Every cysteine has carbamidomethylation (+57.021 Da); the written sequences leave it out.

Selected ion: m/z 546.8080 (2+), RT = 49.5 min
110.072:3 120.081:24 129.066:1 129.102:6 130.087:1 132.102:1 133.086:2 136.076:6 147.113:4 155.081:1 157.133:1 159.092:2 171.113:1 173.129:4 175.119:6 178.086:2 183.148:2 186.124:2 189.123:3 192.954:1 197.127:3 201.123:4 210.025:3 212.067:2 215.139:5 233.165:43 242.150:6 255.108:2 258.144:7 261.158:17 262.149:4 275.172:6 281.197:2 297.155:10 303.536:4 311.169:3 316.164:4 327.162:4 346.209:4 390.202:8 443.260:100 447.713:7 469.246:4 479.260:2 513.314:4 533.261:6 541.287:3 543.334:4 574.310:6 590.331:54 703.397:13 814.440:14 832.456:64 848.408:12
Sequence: FIEIFPAQK (99%)
Modifications: none; Chemical formula: C54H81N11O13; Calculated monoisotopic mass: 1091.6015 Da; Mass error: -0.1 ppm; Explained intensity: 73%; Protein's organism: Chlamydomonas reinhardtii; Residues the ladder does not order: F1-I2
Annotation:
  147.113 y1
  275.172 y2
  346.209 y3
  443.260 y4
  590.331 y5
  832.456 y7
  261.158 b2
  390.202 b3
  129.102 y1-H2O
  130.087 y1-NH3
  258.144 y2-NH3
  814.440 y7-H2O
  233.165 a2
  297.155 internal-PAQ
  316.164 internal-FPA
  120.081 F immonium

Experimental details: Source organism: Chlamydomonas reinhardtii. The enzyme used for digestion was trypsin. The instrument was Q Exactive HF.